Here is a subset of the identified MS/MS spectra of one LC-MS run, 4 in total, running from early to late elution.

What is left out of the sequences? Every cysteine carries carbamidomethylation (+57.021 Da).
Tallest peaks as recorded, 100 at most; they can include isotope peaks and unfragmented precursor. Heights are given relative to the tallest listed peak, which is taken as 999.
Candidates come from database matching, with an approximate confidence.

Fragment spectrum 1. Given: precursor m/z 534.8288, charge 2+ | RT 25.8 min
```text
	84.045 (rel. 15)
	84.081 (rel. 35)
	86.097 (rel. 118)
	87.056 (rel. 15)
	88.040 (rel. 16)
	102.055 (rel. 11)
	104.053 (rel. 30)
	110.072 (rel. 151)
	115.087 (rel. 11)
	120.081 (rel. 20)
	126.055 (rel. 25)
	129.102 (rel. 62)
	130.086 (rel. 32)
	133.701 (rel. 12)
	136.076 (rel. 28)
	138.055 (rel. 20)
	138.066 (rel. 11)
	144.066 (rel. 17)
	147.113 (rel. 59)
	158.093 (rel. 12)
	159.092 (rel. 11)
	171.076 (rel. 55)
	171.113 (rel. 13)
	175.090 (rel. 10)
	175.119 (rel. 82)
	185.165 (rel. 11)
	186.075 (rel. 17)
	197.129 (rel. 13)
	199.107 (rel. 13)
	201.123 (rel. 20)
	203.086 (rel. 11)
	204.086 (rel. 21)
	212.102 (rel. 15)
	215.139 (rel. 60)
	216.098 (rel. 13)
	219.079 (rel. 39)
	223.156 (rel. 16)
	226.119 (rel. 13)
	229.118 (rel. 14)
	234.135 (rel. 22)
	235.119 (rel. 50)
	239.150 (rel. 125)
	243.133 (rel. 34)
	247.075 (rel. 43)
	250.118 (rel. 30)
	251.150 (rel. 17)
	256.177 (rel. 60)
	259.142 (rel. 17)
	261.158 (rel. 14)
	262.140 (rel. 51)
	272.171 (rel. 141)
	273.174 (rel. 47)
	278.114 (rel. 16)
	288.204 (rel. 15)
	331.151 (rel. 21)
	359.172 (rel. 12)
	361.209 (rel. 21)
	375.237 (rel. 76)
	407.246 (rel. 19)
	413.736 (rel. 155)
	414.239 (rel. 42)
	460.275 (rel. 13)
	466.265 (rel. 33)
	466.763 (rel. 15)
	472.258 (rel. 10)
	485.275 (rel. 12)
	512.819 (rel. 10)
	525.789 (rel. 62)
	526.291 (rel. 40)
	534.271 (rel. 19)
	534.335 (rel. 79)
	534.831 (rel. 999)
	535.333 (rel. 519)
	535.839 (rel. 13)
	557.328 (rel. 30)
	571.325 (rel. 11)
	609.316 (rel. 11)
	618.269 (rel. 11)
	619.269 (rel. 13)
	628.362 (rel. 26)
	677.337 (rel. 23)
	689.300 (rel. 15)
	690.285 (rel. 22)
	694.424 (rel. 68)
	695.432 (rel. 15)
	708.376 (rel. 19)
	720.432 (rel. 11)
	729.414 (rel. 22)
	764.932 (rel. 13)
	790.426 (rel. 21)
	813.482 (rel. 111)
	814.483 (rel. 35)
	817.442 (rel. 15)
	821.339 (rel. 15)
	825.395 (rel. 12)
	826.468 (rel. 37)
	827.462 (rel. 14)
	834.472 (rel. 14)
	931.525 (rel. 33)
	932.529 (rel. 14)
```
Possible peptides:
1) VRPLLN[Deamidated]VTR	95%
Mass error: -1.9 ppm
Intensity explained: 49%
Order not shown by the fragments: V1-R2, P3-N6, V7-T8
Peak labels:
- Imm-L/I, 86.097
- y1-NH3, 158.093
- y1, 175.119
- b2-NH3, 239.150
- b2, 256.177
- y2-NH3, 259.142
- y3, 375.237
- y7(2+), 407.246
- precursor(2+), 534.831
- precursor(2+) M+1, 535.333
- precursor(2+) M+2, 535.839
- b6, 694.424
- b6 M+1, 695.432
- y7, 813.482
- y7 M+1, 814.483

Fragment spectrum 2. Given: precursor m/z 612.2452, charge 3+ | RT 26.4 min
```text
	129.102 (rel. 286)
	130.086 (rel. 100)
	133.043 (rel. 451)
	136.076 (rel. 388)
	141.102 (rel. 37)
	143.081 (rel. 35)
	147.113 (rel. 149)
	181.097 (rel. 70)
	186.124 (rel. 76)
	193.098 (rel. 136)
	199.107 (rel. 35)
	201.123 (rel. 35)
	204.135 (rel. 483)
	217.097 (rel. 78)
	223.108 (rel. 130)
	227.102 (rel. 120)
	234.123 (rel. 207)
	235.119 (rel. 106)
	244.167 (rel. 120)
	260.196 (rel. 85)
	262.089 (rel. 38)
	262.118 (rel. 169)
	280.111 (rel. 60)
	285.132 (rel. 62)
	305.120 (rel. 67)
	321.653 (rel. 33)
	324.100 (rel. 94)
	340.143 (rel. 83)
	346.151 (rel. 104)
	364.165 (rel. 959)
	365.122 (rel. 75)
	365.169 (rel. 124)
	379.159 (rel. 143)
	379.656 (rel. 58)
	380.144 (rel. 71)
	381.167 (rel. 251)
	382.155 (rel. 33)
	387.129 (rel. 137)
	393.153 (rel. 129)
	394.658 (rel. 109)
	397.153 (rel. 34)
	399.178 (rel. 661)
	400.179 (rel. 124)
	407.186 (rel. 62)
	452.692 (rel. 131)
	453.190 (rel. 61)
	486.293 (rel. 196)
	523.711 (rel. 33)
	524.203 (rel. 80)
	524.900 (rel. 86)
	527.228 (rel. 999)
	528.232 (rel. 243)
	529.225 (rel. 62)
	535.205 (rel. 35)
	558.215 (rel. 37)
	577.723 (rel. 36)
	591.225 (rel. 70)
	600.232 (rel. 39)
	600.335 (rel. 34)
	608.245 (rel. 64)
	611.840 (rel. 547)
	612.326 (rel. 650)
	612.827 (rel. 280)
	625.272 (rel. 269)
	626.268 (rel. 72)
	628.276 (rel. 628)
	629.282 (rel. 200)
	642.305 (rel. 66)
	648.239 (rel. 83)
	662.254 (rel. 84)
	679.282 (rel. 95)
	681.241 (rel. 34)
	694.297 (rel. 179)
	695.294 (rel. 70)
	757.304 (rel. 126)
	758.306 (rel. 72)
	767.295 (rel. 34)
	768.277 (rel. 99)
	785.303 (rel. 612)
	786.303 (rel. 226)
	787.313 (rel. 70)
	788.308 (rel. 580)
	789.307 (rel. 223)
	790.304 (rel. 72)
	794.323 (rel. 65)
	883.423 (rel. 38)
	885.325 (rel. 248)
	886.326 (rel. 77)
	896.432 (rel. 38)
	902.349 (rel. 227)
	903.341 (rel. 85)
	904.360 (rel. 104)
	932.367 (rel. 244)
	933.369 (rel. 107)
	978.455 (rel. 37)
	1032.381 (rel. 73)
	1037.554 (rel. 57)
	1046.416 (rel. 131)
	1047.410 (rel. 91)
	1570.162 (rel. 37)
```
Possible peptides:
1) NFHPECFNCTYCGK picked at isotope +1	99%
Intensity explained: 66%
Order not shown by the fragments: N1-F2, P4-E5
Peak labels:
- y1-H2O, 129.102
- y1-NH3, 130.086
- Imm-C(cam), 133.043
- Imm-Y, 136.076
- y1, 147.113
- y2-H2O, 186.124
- int(PE-CO), 199.107
- y2, 204.135
- int(PE), 227.102
- a2, 234.123
- int(HP), 235.119
- b2, 262.118
- int(YC), 324.100
- y3, 364.165
- y3 M+1, 365.169
- b3-H2O, 381.167
- b3-NH3, 382.155
- b6(2+), 393.153
- y6(2+), 394.658
- b3, 399.178
- b3 M+1, 400.179
- b8(2+), 523.711
- y4, 527.228
- y4 M+1, 528.232
- b5-NH3, 608.245
- b5, 625.272
- y5, 628.276
- y5 M+1, 629.282
- a6, 757.304
- a6 M+1, 758.306
- b6-H2O, 767.295
- b6-NH3, 768.277
- b6, 785.303
- b6 M+1, 786.303
- b6 M+2, 787.313
- y6, 788.308
- y6 M+1, 789.307
- y6 M+2, 790.304
- y7-NH3, 885.325
- y7-NH3 M+1, 886.326
- y7, 902.349
- b7, 932.367
- b7 M+1, 933.369
- b8, 1046.416

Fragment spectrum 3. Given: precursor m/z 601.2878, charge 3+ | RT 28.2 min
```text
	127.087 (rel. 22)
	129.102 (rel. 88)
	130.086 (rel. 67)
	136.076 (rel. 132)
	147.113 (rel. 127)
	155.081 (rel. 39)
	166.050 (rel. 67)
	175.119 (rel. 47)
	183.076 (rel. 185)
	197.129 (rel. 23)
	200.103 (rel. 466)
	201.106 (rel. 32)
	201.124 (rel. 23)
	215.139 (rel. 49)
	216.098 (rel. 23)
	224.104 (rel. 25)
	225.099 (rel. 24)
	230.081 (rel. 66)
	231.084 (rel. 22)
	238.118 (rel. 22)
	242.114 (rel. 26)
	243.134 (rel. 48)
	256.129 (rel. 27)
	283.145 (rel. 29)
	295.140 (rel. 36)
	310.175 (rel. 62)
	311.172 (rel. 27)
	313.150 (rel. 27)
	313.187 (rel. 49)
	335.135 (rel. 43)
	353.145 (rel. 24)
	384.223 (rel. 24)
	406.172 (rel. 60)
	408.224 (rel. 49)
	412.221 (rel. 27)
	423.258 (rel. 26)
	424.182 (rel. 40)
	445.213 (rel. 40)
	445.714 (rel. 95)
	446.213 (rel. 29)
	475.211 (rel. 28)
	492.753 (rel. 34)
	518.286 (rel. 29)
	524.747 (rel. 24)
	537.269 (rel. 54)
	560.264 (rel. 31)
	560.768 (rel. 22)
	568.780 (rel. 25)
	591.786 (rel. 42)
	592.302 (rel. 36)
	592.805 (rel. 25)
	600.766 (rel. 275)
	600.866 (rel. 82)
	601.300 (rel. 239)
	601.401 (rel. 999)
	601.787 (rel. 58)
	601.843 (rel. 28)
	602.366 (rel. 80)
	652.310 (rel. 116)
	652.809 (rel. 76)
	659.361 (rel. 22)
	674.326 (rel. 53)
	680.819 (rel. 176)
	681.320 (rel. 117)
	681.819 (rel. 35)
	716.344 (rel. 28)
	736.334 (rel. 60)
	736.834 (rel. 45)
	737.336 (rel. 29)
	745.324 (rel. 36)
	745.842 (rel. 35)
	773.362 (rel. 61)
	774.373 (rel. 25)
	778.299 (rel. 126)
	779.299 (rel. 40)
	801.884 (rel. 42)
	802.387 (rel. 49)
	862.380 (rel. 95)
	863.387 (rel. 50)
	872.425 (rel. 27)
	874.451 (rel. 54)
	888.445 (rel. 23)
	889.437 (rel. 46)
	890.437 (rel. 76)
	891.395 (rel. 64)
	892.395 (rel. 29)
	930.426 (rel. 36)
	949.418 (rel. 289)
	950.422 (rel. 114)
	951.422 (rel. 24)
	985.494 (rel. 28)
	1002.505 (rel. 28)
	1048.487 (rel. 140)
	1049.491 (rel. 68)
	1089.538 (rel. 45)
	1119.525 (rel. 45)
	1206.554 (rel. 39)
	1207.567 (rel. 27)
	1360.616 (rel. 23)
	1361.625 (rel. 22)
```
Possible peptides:
1) AQIEGPSAVSGMHEGGFK	99%
Mass error: -2.7 ppm
Intensity explained: 46%
Order not shown by the fragments: A1-Q2, G11-M12, G15-F17
Peak labels:
- int(GP-CO), 127.087
- y1-H2O, 129.102
- y1-NH3, 130.086
- y1, 147.113
- int(GP), 155.081
- b2-NH3, 183.076
- b2, 200.103
- b2 M+1, 201.106
- int(IE-CO), 215.139
- int(GPS-H2O), 224.104
- int(PSA-H2O), 238.118
- int(GPS), 242.114
- int(IE), 243.134
- int(PSA), 256.129
- int(GPSA), 313.150
- b3, 313.187
- y4, 408.224
- y9(2+), 475.211
- y10(2+), 524.747
- y5, 537.269
- y11(2+), 560.264
- y11(2+) M+1, 560.768
- y13(2+), 652.310
- y13(2+) M+1, 652.809
- y6, 674.326
- y14(2+), 680.819
- y14(2+) M+1, 681.320
- y14(2+) M+2, 681.819
- y15-H2O(2+), 736.334
- y15-H2O(2+) M+1, 736.834
- y15-H2O(2+) M+2, 737.336
- b16-H2O(2+), 745.842
- y16(2+), 801.884
- y16(2+) M+1, 802.387
- y8, 862.380
- y8 M+1, 863.387
- y9, 949.418
- y9 M+1, 950.422
- y9 M+2, 951.422
- y10, 1048.487
- y10 M+1, 1049.491
- y11, 1119.525
- y12, 1206.554
- y12 M+1, 1207.567

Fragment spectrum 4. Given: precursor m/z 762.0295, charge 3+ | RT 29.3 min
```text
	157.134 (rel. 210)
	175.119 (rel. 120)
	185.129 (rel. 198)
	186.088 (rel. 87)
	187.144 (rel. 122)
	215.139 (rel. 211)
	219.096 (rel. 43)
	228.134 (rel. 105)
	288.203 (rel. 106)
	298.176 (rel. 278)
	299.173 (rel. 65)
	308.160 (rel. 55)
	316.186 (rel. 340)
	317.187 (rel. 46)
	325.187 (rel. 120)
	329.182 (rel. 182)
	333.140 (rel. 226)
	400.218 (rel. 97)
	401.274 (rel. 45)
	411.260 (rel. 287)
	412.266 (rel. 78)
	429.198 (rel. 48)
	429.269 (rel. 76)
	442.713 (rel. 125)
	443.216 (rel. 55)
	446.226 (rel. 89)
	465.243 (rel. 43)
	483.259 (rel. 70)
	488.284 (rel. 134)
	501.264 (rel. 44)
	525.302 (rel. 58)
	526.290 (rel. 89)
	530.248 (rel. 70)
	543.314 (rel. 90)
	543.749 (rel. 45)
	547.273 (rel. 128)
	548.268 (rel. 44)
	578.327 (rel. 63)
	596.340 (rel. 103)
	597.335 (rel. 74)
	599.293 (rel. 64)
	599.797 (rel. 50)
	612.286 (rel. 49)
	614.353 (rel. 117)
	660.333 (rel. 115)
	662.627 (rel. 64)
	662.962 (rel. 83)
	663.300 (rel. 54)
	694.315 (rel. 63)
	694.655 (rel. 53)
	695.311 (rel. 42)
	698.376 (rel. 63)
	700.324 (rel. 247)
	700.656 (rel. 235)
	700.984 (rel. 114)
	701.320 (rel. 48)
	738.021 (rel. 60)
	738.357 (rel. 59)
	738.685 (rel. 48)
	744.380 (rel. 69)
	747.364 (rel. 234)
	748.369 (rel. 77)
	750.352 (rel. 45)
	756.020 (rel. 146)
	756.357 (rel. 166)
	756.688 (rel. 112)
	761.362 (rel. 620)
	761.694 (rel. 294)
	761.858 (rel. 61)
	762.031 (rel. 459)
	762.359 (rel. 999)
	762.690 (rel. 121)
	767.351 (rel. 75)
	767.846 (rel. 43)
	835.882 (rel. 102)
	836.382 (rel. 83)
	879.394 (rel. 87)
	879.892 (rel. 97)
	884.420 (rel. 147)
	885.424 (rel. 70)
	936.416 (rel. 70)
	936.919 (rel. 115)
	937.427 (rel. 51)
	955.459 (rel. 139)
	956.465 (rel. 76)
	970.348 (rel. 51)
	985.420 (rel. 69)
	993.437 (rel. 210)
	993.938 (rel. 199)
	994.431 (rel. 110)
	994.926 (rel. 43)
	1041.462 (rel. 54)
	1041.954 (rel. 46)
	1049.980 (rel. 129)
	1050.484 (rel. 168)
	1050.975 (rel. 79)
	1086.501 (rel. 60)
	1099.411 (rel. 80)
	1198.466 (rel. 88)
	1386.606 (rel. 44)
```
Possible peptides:
1) ALLNNSHFYHMAHSGDLAER picked at isotope +1	99%
Intensity explained: 53%
Order not shown by the fragments: G15-D16, L17-E19
Peak labels:
- a2, 157.134
- y1, 175.119
- b2, 185.129
- int(DLAE), 429.198
- y8(2+), 442.713
- y8(2+) M+1, 443.216
- y4, 488.284
- y10(2+), 543.749
- b10(2+), 599.293
- b10(2+) M+1, 599.797
- y11(2+), 612.286
- y6, 660.333
- y17(3+), 662.627
- y17(3+) M+1, 662.962
- y17(3+) M+2, 663.300
- b12(2+), 700.324
- y19(3+), 738.021
- y19(3+) M+1, 738.357
- y19(3+) M+2, 738.685
- y7, 747.364
- y7 M+1, 748.369
- precursor-NH3(3+), 756.020
- precursor-NH3(3+) M+1, 756.357
- precursor-NH3(3+) M+2, 756.688
- precursor(3+), 761.694
- precursor(3+) M+1, 762.031
- precursor(3+) M+2, 762.359
- precursor(3+) M+3, 762.690
- y13(2+), 767.351
- y13(2+) M+1, 767.846
- y14(2+), 835.882
- y14(2+) M+1, 836.382
- y15(2+), 879.394
- y15(2+) M+1, 879.892
- y8, 884.420
- y8 M+1, 885.424
- y16(2+), 936.416
- y16(2+) M+1, 936.919
- y16(2+) M+2, 937.427
- y9, 955.459
- y9 M+1, 956.465
- y17(2+), 993.437
- y17(2+) M+1, 993.938
- y18-NH3(2+), 1041.462
- y18(2+), 1049.980
- y18(2+) M+1, 1050.484
- y10, 1086.501
- y12, 1386.606

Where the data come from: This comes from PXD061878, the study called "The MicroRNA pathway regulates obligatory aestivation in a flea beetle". Organism of origin: Psylliodes chrysocephalus. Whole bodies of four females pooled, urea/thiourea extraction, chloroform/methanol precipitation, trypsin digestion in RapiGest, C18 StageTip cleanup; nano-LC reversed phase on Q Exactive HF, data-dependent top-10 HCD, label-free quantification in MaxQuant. Recorded for this sample: material: whole body, adult females (pool of 4). The peptides come from proteins digested with trypsin. Spectra were acquired by HCD fragmentation.